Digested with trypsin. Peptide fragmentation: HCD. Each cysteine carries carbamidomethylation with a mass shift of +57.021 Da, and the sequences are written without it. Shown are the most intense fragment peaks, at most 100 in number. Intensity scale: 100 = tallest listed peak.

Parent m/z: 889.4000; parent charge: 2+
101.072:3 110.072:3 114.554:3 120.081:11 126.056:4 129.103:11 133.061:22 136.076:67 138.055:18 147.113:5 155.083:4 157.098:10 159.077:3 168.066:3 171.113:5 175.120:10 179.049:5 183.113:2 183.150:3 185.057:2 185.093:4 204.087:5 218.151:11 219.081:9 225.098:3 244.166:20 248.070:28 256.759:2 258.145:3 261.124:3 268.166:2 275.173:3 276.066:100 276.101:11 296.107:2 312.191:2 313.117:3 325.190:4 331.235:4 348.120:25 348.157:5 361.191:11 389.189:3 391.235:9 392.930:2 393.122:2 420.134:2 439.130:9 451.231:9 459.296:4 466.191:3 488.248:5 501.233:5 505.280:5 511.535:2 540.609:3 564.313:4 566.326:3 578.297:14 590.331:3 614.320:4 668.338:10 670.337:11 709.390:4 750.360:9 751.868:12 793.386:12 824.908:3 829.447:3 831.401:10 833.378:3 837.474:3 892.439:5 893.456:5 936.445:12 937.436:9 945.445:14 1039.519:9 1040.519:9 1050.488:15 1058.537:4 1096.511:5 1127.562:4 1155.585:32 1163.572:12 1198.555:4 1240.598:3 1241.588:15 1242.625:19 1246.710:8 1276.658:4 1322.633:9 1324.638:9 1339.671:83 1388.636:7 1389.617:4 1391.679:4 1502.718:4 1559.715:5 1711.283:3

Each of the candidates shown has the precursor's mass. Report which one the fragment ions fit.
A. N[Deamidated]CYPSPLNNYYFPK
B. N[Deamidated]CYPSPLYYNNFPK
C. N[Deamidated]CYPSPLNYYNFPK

N[Deamidated]CYPSPLNYYNFPK, option C.

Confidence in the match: 99%
Explained peaks: 147.113: y1; 244.166: y2; 391.235: y3; 505.280: y4; 668.338: y5; 831.401: y6; 945.445: y7; 1058.537: y8; 1155.585: y9; 578.297: y9++; 1242.625: y10; 1339.671: y11; 670.337: y11++; 1502.718: y12; 751.868: y12++; 276.066: b2; 439.130: b3; 129.103: y1-H2O; 488.248: y4-NH3; 1322.633: y11-NH3; 248.070: a2; 157.098: int. PS-CO; 185.093: int. PS; 261.124: int. YP; 325.190: int. PLN; 348.157: int. YPS; 120.081: Imm-F; 136.076: Imm-Y